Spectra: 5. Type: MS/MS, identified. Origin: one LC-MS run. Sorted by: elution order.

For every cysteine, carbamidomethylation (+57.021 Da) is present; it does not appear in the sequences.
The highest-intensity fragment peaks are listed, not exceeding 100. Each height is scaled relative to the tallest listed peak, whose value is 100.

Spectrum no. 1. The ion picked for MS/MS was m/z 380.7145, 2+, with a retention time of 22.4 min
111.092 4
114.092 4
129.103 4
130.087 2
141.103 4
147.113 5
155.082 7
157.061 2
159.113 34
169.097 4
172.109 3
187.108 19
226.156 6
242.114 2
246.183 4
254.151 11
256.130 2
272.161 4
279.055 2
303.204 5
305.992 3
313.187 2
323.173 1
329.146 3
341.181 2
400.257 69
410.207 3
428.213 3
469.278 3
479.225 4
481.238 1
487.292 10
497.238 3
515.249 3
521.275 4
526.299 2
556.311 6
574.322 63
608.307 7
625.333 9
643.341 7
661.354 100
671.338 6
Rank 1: VSSSPGVK
How sure: almost certain, 99%
Modifications: none
From protein: ETS-related transcription factor Elf-1 (ELF1, P32519)
Identified fragments: 661.354 = y7+, 400.257 = y4+, 574.322 = y6+, 159.113 = a2+, 187.108 = b2+, 254.151 = int(PGV), 487.292 = y5+, 155.082 = int(PG), 643.341 = y7-H2O+, 556.311 = y6-H2O+, 147.113 = y1+, 303.204 = y3+, 169.097 = b2-H2O+, 129.103 = y1-H2O+, 246.183 = y2+, 515.249 = b6+, 469.278 = y5-H2O+, 497.238 = b6-H2O+, 329.146 = int(SSPG), 130.087 = y1-NH3+, 341.181 = int(SPGV), 256.130 = b3-H2O+, 242.114 = int(SPG)

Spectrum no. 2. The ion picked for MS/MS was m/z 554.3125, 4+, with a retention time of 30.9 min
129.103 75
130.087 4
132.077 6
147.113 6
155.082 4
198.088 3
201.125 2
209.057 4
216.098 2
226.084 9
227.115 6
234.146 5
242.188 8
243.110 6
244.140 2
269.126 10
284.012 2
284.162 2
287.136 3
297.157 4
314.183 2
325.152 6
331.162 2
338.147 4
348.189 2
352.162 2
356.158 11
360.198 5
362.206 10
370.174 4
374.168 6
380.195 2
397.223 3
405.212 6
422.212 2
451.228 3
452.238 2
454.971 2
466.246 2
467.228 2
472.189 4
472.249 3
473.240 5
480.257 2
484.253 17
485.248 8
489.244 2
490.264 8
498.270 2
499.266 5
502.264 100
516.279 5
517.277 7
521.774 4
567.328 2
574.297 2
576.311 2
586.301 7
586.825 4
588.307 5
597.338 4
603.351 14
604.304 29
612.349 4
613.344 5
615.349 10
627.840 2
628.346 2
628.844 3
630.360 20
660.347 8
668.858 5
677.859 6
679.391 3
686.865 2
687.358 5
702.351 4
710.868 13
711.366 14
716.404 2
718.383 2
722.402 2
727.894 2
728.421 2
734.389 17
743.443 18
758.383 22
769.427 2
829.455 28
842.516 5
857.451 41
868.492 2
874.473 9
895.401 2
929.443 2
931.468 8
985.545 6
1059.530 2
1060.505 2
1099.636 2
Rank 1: SRVSSSPGVKGGATTVLKPGNSK
How sure: almost certain, 99%
Modifications: none
From protein: ETS-related transcription factor Elf-1 (ELF1, P32519)
Identified fragments: 502.264 = y5+, 129.103 = y1-H2O+, 857.451 = b9+, 604.304 = b6+, 829.455 = a9+, 758.383 = b8+, 630.360 = y6+, 743.443 = y7+, 484.253 = y5-H2O+, 356.158 = int(PGNS), 615.349 = y13++, 269.126 = int(PGN), 242.188 = int(LK), 517.277 = b5+, 586.301 = b6-H2O+, 405.212 = y4+, 985.545 = b10+, 677.859 = b15-H2O++, 147.113 = y1+, 227.115 = b2-NH3+, 234.146 = y2+, 842.516 = y8+, 499.266 = b5-H2O+, 155.082 = int(PG), 612.349 = y6-H2O+, 130.087 = y1-NH3+, 287.136 = int(GGAT), 679.391 = y14++, 397.223 = int(KPGN), 576.311 = a6+, 314.183 = int(KGGA), 348.189 = y3+, 244.140 = b2+, 201.125 = int(TV), 686.865 = b15++, 331.162 = y3-NH3+

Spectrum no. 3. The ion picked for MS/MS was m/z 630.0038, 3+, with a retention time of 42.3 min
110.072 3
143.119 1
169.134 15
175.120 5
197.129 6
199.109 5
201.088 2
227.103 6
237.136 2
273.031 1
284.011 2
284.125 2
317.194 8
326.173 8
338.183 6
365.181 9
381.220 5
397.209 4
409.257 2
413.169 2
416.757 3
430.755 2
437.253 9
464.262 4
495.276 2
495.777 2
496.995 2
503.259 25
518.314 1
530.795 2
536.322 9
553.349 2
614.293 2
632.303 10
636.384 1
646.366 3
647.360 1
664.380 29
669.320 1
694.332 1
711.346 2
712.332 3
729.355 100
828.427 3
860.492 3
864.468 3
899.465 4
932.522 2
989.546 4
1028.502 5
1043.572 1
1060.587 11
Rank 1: TVHVVQPVQ(+0.98)AVPEGEAAR
How sure: almost certain, 99%
Modifications: deamidation on Q9
From protein: ETS-related transcription factor Elf-1 (ELF1, P32519)
Identified fragments: 729.355 = y7+, 664.380 = b6+, 503.259 = y5+, 169.134 = int(PV-CO), 1060.587 = b10+, 632.303 = y6+, 536.322 = b5+, 365.181 = y7++, 437.253 = b4+, 317.194 = y3+, 326.173 = int(PVQ(+0.98)), 197.129 = int(PV), 338.183 = b3+, 227.103 = int(PE), 381.220 = b7++, 175.120 = y1+, 199.109 = int(PE-CO), 1028.502 = y10+, 397.209 = int(PVQ(+0.98)A), 989.546 = b9+, 464.262 = int(HVVQ), 899.465 = y9+, 712.332 = y7-NH3+, 828.427 = y8+, 646.366 = b6-H2O+, 110.072 = imm(H), 237.136 = int(VH), 711.346 = y7-H2O+, 495.276 = b9++, 530.795 = b10++, 430.755 = b8++, 413.169 = int(PEGE), 614.293 = y6-H2O+, 409.257 = a4+, 201.088 = int(Q(+0.98)A), 284.125 = int(PEG), 518.314 = b5-H2O+, 636.384 = a6+

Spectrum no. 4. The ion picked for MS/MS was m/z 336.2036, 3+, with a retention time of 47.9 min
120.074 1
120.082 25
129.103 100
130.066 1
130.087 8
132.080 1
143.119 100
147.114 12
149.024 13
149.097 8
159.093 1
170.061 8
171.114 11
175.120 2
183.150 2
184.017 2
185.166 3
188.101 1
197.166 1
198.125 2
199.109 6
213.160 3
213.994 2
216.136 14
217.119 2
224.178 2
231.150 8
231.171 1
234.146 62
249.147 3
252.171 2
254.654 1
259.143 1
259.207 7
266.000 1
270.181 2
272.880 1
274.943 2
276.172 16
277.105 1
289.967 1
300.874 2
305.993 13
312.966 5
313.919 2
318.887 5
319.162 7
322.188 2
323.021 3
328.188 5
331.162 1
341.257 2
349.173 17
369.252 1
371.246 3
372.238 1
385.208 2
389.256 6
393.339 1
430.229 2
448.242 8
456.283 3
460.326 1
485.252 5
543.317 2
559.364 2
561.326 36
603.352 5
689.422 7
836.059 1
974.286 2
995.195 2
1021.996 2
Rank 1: GIFKLVDSK
How sure: almost certain, 99%
Modifications: none
Identified fragments: 143.119 = a2+, 129.103 = y1-H2O+, 234.146 = y2+, 561.326 = y5+, 120.082 = imm(F), 349.173 = y3+, 276.172 = int(FK), 216.136 = y2-H2O+, 147.114 = y1+, 171.114 = b2+, 448.242 = y4+, 130.087 = y1-NH3+, 689.422 = y6+, 389.256 = int(IFK), 328.188 = int(LVD), 456.283 = int(KLVD), 185.166 = int(LV-CO), 213.160 = int(LV), 341.257 = int(KLV), 543.317 = y5-H2O+, 217.119 = y2-NH3+, 430.229 = y4-H2O+, 559.364 = b5+, 331.162 = y3-H2O+

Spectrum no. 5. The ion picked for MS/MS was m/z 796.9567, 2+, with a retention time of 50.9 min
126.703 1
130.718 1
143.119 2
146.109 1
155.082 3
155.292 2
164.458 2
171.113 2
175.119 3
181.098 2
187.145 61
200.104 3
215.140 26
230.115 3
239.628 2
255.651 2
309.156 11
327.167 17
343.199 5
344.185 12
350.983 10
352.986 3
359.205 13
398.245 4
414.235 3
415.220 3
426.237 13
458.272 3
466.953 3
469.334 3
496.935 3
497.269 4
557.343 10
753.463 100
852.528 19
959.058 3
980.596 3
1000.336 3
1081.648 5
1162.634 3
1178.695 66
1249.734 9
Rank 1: TIQ(+0.98)APTQVPVVVSPR
How sure: almost certain, 99%
Modifications: deamidation on Q3
From protein: ETS-related transcription factor Elf-1 (ELF1, P32519)
Identified fragments: 753.463 = y7+, 1178.695 = y11+, 187.145 = a2+, 215.140 = b2+, 852.528 = y8+, 327.167 = int(PTQ), 359.205 = y3+, 426.237 = int(PTQV), 344.185 = b3+, 309.156 = int(PTQ-H2O), 557.343 = y5+, 1249.734 = y12+, 1081.648 = y10+, 980.596 = y9+, 175.119 = y1+, 458.272 = y4+, 415.220 = b4+, 230.115 = int(TQ)

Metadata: Species: Homo sapiens. The proteins were cleaved with trypsin. Ions fragmented via HCD.